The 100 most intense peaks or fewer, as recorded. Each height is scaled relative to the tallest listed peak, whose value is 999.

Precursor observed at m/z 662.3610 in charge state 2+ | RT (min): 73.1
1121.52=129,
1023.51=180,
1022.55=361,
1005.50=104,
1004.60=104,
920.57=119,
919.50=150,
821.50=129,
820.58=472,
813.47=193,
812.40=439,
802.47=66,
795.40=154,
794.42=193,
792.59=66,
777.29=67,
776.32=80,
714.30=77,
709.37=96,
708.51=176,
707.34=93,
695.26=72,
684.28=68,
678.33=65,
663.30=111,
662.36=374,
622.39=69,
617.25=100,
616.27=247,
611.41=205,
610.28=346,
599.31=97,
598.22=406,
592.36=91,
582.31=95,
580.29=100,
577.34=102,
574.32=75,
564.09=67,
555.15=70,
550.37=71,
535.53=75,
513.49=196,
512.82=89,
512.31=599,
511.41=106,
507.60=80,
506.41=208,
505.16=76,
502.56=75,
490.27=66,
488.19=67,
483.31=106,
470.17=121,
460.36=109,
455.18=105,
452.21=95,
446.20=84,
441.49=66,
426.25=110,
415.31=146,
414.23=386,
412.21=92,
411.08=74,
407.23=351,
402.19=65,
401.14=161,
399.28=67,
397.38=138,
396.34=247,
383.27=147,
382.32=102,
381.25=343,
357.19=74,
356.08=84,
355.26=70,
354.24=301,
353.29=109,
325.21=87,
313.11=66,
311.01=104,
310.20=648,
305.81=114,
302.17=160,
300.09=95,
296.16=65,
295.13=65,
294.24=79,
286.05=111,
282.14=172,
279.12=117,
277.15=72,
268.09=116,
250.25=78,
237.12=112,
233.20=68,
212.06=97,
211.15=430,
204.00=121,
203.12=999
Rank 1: DSPTSQPVPIVAL, probability 0.99
Chemical formula: C59H98N14O20; Monoisotopic mass: 1322.7082 Da; Explained intensity: 36%; Cleavages seen: 9 of 12; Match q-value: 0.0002
Fragment assignments:
302.17 y3
415.31 y4
512.31 y5
611.41 y6
708.51 y7
300.09 b3
401.14 b4
488.19 b5
616.27 b6
812.40 b8
1022.55 b10
1121.52 b11
282.14 b3-H2O
383.27 b4-H2O
470.17 b5-H2O
598.22 b6-H2O
695.26 b7-H2O
794.42 b8-H2O
1004.60 b10-H2O
203.12 y2 or b2
599.31 b6-H2O 13C
617.25 b6 13C
709.37 y7 13C
813.47 b8 13C
1023.51 b10 13C

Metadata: Sampled organism(s): Arabidopsis thaliana. Experimental condition: genotype: DCS6 overexpression (YFP tag); treatment: immunoprecipitation bait DCS6 (YFP tag). Protein cleavage by trypsin. Spectra from Orbitrap Fusion, fragmentation method HCD. Expect fragment mass errors of up to 0.5 m/z.